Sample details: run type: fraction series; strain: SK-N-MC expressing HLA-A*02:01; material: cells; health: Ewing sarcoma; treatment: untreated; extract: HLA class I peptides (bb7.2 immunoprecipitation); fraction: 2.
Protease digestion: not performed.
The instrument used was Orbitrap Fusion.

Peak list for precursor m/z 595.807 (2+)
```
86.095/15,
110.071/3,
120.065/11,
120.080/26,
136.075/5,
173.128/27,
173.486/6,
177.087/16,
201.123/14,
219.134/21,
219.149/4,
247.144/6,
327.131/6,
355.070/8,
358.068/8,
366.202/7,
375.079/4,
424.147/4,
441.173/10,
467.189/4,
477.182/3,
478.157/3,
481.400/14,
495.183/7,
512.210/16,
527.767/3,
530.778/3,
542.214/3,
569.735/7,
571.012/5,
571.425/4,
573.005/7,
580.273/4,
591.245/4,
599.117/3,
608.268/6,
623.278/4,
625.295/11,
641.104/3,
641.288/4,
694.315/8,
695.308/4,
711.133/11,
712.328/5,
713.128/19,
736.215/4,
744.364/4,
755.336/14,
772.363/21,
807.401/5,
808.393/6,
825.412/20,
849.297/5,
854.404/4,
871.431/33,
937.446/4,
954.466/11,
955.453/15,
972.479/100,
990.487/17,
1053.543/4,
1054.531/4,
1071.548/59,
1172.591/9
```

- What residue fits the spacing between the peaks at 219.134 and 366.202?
  Delta = 147.068; match: phenylalanine (F) (residue mass 147.068).

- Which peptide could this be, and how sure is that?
  * SLPDNNALFVT | 99%

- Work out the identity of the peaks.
  86.095: imm(L/I), 120.065: y_1+, 120.080: imm(F), 173.128: a_2+, 201.123: b_2+, 219.134: y_2+, 219.149: internal-FV-CO, 247.144: internal-FV, 327.131: internal-PDN, 366.202: y_3+, 441.173: internal-PDNN, 512.210: internal-PDNNA, 623.278: b_6-H2O+, 625.295: internal-PDNNAL, 641.288: b_6+, 694.315: b_7-H2O+, 712.328: b_7+, 807.401: b_8-H2O+, 825.412: b_8+, 954.466: b_9-H2O+, 955.453: b_9-NH3+, 972.479: b_9+, 990.487: y_9+, 1053.543: b_10-H2O+, 1071.548: b_10+

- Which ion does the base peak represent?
  Ion b_9+ is the peak at m/z 972.479: the first 9 residues (SLPDNNALF), charge 1+.